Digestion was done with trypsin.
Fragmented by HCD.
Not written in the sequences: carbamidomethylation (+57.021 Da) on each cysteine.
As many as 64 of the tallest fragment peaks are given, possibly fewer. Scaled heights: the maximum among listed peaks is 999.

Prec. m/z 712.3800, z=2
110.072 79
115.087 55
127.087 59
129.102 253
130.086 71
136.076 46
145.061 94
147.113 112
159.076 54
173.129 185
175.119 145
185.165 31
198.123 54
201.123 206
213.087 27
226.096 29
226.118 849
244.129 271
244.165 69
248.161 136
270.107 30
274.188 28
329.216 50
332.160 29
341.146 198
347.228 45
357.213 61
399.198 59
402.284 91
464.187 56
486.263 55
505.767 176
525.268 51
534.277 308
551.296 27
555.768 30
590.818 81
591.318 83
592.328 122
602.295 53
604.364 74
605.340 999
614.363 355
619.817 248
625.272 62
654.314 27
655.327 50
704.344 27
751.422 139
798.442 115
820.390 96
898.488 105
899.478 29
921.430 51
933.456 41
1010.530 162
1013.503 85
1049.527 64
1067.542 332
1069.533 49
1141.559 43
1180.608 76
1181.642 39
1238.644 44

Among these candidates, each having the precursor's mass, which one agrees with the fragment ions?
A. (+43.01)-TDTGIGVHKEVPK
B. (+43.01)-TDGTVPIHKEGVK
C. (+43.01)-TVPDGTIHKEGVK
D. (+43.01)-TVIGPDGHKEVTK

D

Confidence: very strong
Peak labels: 147.113 y(1) +K, 248.161 y(2) +T, 347.228 y(3) +V, 604.364 y(5) +KE, 798.442 y(7) +GH, 1010.530 y(9) +PD, 505.767 y(9)^2+, 1067.542 y(10) +G, 534.277 y(10)^2+, 590.818 y(11)^2+ +I, 145.061 b(1) +(+43.01)-T, 244.129 b(2) +V, 357.213 b(3) +I, 820.390 b(8), 129.102 y(1)-H2O, 130.086 y(1)-NH3, 1049.527 y(10)-H2O, 525.268 y(10)-H2O^2+, 226.118 b(2)-H2O, 329.216 a(3), 173.129 int(VT-CO), 201.123 int(VT), 213.087 int(PD), 270.107 int(GPD), 110.072 imm. H, 591.318 y(11)^2+ 13C